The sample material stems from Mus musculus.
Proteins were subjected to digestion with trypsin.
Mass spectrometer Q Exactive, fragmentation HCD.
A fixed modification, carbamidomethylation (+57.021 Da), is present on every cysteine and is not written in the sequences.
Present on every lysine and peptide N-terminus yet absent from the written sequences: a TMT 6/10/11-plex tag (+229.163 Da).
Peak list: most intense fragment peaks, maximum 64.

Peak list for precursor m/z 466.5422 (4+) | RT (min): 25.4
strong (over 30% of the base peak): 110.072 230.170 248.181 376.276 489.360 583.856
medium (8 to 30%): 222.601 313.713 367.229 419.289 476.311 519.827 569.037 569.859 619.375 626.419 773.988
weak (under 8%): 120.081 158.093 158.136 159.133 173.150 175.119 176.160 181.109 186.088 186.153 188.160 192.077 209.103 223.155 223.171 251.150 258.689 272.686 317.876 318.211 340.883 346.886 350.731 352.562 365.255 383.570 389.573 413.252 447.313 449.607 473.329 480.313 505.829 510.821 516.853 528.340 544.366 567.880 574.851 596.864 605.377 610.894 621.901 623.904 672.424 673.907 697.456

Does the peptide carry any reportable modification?
No reportable modification.

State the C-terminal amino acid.
K, lysine.

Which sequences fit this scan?
HLKNSQAHLK [0.99]

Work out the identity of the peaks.
110.072  H immonium
181.109  AH-CO internal
209.103  AH internal
223.155  HL-CO internal
230.170  intact tag
251.150  HL internal
313.713  y3++
317.876  b4+++
346.886  b5+++
367.229  b1
376.276  y1
389.573  b6+++
413.252  b7+++
419.289  b3++
476.311  b4++
480.313  b2
489.360  y2
510.821  b5-H2O++
519.827  b5++
574.851  b6-H2O++
583.856  b6++
619.375  b7++
626.419  y3
672.424  LKNS internal
697.456  y4

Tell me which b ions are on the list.
b1, b2, b3, b4, b5, b6 and b7.

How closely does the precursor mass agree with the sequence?
Since the calculated m/z is 466.5437, the error works out to -3.3 ppm.

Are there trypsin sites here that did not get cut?
1: after K3.